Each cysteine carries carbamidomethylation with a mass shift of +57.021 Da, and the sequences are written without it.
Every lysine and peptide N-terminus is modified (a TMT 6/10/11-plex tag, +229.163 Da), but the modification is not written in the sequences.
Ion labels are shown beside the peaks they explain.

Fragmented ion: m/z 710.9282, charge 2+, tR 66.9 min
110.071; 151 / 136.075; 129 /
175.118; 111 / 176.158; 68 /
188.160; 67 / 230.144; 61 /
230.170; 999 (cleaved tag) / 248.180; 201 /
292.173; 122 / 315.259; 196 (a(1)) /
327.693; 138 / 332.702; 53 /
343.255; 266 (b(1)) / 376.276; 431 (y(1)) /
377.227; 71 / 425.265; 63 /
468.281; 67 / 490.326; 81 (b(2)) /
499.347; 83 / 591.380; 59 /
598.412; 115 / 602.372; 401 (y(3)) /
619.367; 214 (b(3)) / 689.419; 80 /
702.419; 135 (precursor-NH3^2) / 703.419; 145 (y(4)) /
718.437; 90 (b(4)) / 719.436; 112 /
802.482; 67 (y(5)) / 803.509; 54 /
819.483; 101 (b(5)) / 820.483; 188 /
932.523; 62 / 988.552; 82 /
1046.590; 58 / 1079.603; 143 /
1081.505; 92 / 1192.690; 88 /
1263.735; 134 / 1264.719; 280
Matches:
1) LFEVTPEK (99%)
PTMs: only the fixed ones
Monoisotopic mass: 1419.8379 Da
Matched intensity: 52%
Bonds covered: 6 of 7
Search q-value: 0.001
Protein: U3 small nucleolar RNA-associated protein 4 homolog (Utp4, Q8R2N2)
Protein's organism: Mus musculus
Order not fixed by the main ion series: P6-E7

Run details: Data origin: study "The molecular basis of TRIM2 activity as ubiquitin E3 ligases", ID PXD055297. Organisms in this study: Homo sapiens and Mus musculus. Digestion: trypsin. Peptides were fragmented with HCD.